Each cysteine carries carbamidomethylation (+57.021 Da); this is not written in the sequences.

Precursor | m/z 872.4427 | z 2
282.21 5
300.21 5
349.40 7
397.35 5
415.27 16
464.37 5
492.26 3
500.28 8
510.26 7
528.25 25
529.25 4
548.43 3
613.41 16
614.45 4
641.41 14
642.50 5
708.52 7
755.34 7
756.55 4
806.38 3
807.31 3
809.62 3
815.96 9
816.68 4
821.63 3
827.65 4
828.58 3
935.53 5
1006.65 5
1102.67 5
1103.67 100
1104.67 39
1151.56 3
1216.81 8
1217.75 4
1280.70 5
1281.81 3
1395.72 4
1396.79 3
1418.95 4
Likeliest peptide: IPDSDIPANIEDDPVK[Label:13C(6)]
Chance of being right: 0.99
Could also be: n/a
Mods: a heavy SILAC label on K16; Elemental formula: C69[13C]6H120N18O29; Theoretical neutral mass: 1742.8670 Da; Explained intensity: 80%; Cleavages seen: 10 of 15; Source protein: Protein INO2 (INO2, P26798); Observed mass: 1742.871 Da; Residues the ladder does not order: P2-D3, S4-D5, E11-D12, P14-K16
Peak assignments:
y3+ 349.40
y4+ 464.37
y6+ 708.52
y7+ 821.63
y8+ 935.53
y9+ 1006.65
y10+ 1103.67
y11+ 1216.81
y13+ 1418.95
y15++ 815.96
b5+ 528.25
b6+ 641.41
b8+ 809.62
b12+ 1280.70
b13+ 1395.72
b5-H2O+ 510.26
a5+ 500.28
a6+ 613.41
b5+ 13C 529.25
b6+ 13C 642.50
y10+ 13C 1104.67
y11+ 13C 1217.75
b12+ 13C 1281.81
b13+ 13C 1396.79

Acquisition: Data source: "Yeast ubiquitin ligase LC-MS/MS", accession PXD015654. The sample was sourced from Saccharomyces cerevisiae. The study screens for substrates of the yeast ubiquitin ligase Hrt3 (F-box subunit of the SCF complex) by combining SILAC quantitative proteomics with Hrt3 overexpression and knockout. Light- and heavy-labelled cultures are mixed, and ubiquitin conjugates or total lysates are separated by SDS-PAGE into gel slices for LC-MS/MS. Conditions of this sample: material: cells; medium: synthetic complete medium (SILAC light/heavy); time: early logarithmic phase. Proteolytic enzyme: trypsin. Fragment spectra were generated by CID and measured on LTQ Orbitrap Velos. Fragment masses are of low resolution, good to about 0.5 m/z.